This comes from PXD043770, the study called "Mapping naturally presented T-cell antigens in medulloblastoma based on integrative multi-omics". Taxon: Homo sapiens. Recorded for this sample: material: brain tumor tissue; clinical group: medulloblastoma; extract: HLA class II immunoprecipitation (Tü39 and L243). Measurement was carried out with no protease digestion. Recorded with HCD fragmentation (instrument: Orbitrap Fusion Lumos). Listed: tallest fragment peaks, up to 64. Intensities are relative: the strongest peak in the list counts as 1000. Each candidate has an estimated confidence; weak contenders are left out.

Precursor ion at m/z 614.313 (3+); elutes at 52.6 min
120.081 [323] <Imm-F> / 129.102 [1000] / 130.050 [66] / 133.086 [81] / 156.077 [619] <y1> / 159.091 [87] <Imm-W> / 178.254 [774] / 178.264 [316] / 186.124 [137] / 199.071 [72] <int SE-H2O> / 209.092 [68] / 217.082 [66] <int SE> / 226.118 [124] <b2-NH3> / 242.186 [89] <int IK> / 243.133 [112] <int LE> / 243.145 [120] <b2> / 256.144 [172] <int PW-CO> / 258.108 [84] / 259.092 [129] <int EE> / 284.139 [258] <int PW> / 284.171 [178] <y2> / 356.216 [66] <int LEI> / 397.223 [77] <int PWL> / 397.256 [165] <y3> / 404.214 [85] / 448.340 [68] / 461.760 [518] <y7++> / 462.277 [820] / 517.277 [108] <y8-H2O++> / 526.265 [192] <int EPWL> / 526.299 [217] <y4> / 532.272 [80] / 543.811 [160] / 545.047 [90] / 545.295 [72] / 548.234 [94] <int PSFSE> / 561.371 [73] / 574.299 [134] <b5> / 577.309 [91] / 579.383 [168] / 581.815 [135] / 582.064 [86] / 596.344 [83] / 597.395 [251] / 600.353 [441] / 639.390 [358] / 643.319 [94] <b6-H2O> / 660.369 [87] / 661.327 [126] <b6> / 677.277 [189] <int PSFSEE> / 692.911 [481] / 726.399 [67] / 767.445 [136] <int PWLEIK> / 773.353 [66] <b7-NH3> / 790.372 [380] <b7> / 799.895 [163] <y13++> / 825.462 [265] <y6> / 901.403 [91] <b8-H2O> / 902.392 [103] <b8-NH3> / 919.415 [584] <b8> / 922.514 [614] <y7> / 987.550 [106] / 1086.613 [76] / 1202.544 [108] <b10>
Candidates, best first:
* KNPSFSEEPWLEIKH (prob. 99%)
Mods: none
Cleavages seen: 11 of 14
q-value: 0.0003
Protein's organism: Homo sapiens
Stretches of unproven order: K1-N2, P3-F5